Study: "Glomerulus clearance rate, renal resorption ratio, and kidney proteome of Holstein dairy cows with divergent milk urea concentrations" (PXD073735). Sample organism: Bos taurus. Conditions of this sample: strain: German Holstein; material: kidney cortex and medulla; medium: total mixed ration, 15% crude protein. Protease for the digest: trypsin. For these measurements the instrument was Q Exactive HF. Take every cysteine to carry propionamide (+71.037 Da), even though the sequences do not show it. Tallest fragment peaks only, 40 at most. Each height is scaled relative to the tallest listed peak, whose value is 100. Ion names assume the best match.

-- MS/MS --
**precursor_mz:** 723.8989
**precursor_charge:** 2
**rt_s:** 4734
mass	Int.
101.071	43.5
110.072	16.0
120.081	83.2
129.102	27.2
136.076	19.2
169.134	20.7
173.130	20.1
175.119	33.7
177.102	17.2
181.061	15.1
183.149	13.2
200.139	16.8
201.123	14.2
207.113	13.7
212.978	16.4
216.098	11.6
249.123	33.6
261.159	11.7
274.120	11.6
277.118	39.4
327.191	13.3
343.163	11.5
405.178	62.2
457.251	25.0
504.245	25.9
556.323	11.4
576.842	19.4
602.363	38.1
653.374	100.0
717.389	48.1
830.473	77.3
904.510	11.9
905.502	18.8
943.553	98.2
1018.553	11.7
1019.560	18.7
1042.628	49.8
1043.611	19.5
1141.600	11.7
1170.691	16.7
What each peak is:
- y1, 175.12
- y5, 602.36
- y6, 717.39
- y7, 830.47
- y8, 943.55
- y9, 1042.63
- y10, 1170.69
- b2, 277.12
- b3, 405.18
- b4, 504.25
- y10-H2O++, 576.84
- a2, 249.12
- VT-CO internal, 173.13
- VT internal, 201.12
- LDN internal, 343.16
- Q immonium, 101.07
- F immonium, 120.08
Candidates:
1. FEQVILDNIVTR (prob. 99%)
PTMs: none | Molecular formula: C65H107N17O20 | Calculated mass: 1445.7878 Da | Cleavages seen: 7 of 11 | Organism: Bos taurus | Order taken from the database: F1-E2, N8-T11